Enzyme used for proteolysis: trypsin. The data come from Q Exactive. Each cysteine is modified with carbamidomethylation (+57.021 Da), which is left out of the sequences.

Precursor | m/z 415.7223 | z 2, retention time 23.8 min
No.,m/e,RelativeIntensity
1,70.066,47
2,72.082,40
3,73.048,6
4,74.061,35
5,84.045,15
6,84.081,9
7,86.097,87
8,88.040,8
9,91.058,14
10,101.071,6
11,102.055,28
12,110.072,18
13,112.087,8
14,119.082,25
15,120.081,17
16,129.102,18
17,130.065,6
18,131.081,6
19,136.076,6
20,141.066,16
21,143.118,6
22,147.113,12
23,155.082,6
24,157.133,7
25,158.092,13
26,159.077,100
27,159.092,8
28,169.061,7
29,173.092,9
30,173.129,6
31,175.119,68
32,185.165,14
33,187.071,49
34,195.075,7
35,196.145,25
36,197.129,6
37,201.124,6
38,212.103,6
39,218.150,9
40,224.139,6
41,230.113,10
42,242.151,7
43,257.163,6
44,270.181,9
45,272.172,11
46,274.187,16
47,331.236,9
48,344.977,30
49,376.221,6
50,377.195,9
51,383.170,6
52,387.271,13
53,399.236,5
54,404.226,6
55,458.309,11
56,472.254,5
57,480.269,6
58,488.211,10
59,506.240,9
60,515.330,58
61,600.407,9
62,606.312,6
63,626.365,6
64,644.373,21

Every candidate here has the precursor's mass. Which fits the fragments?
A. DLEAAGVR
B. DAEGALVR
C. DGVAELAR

B, sequence DAEGALVR. Compare the matched b and y ions: 2 for A, 7 for B and 1 for C.

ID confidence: secure, 99%
Identified fragments: [(72.082, "Imm-V"), (84.045, "Imm-E-H2O"), (86.097, "Imm-L/I"), (88.040, "a1+"), (102.055, "Imm-E"), (112.087, "Imm-R-NH3"), (158.092, "y1-NH3+"), (159.077, "a2+"), (169.061, "b2-H2O+"), (175.119, "y1+"), (187.071, "b2+"), (242.151, "internal GAL"), (257.163, "y2-NH3+"), (274.187, "y2+"), (387.271, "y3+"), (458.309, "y4+"), (515.330, "y5+"), (626.365, "y6-H2O+"), (644.373, "y6+")]